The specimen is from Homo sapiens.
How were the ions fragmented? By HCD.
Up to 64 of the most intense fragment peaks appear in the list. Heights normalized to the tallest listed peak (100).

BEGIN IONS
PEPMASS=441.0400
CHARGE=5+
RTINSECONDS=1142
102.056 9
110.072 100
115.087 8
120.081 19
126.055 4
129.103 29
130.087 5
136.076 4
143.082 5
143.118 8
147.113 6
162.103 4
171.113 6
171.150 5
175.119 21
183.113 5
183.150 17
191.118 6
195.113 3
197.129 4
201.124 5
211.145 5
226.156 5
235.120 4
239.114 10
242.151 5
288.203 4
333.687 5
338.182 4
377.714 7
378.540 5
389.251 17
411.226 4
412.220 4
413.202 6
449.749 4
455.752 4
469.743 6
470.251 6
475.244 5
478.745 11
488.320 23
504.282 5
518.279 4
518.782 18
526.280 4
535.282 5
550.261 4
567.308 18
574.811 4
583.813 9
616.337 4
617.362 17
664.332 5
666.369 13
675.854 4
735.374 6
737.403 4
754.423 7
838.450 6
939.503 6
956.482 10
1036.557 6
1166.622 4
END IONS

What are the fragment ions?
175.119 = y1 +R, 288.203 = y2 +L, 389.251 = y3 +T, 488.320 = y4 +V, 617.362 = y5 +E, 754.423 = y6 +H, 377.714 = y6++, 956.482 = y8 +SD, 478.745 = y8++, 535.282 = y9++ +I, 1166.622 = y10 +P, 583.813 = y10++, 195.113 = b2 +PP, 449.749 = b8++, 518.279 = b9++ +H, 737.403 = y6-NH3, 469.743 = y8-H2O++, 526.280 = y9-H2O++, 574.811 = y10-H2O++, 183.113 = internal VT-H2O, 183.150 = internal PI-CO, 201.124 = internal VT, 211.145 = internal PI, 226.156 = internal PK, 235.120 = internal HP, 239.114 = internal TH, 338.182 = internal THV, 413.202 = internal PISD, 475.244 = internal HVTH, 550.261 = internal PISDH, 102.056 = E immonium, 110.072 = H immonium

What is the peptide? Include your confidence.
PPKTHVTHHPISDHEVTLR
Confidence: 0.90
Likely also present: AAVVTSPPPTTAPHKER, 4+, precursor 440.49. Ions: 143.082 = b2, 242.151 = b3, 666.369 = y5, 838.450 = y7, 939.503 = y8, 1036.557 = y9